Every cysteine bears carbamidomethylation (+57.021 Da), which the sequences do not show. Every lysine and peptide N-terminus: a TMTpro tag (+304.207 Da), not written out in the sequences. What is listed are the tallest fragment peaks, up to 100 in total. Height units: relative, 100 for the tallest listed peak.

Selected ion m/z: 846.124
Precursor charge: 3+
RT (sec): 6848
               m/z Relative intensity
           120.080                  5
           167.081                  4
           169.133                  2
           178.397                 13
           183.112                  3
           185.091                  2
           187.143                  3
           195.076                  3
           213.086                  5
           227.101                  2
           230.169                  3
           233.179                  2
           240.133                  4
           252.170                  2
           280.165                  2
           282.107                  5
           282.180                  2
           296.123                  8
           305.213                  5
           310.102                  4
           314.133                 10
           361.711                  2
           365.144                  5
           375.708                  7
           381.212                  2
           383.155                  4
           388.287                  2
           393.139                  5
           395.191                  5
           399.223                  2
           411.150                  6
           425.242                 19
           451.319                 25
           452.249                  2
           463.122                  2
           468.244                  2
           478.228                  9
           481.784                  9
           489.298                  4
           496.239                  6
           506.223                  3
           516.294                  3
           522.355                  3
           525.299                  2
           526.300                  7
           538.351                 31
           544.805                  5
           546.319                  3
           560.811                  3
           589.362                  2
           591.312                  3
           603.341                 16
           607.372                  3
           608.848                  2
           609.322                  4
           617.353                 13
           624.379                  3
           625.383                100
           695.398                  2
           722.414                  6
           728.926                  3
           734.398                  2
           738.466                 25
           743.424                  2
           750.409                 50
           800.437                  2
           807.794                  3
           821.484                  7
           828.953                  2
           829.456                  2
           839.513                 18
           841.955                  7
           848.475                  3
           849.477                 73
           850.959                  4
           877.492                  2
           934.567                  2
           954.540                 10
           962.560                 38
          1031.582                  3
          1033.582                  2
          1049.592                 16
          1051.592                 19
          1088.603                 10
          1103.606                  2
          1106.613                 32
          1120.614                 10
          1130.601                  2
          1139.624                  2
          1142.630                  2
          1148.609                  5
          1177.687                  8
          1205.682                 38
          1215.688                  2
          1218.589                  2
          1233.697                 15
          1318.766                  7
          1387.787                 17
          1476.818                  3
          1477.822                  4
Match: PSGGFVISGVLS[Phospho]PDTISSK, probability 99%
Mods: phosphorylation on S12
Molecular formula: C98[13C]14H185N22[15N]4O37P
Bond coverage: 17 of 18
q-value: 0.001
Protein: Centromere protein C (CENPC, Q03188)
Organism: Homo sapiens
Residues the ladder does not order: P1-S2
Annotation: 120.080 (imm(F)); 185.091 (int PD-CO); 213.086 (int PD); 296.123 (int PDT-H2O); 305.213 (cleaved tag); 314.133 (int PDT); 451.319 (y1); 489.298 (b2); 526.300 (y7++); 538.351 (y2); 546.319 (b3); 560.811 (y8-H3PO4++); 603.341 (b4); 607.372 (y3-H2O); 617.353 (y9-H3PO4++); 625.383 (y3); 695.398 (y11-H3PO4++); 722.414 (a5); 738.466 (y4); 750.409 (b5); 821.484 (a6); 839.513 (y5); 849.477 (b6); 934.567 (a7); 954.540 (y6); 962.560 (b7); 1031.582 (b8-H2O); 1033.582 (y7-H2O); 1049.592 (b8); 1051.592 (y7); 1088.603 (b9-H2O); 1106.613 (b9); 1120.614 (y8-H3PO4); 1177.687 (a10); 1205.682 (b10); 1218.589 (y8); 1233.697 (y9-H3PO4); 1318.766 (b11); 1387.787 (b12-H3PO4); 1476.818 (y12-H3PO4); 1477.822 (y12-H3PO4 13C)

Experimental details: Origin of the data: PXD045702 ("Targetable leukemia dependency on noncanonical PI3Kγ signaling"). Species of origin: Homo sapiens. Sample details: extract: phosphopeptide enrichment (Fe-NTA). Protease used: trypsin. Measured on Orbitrap Fusion Lumos (HCD).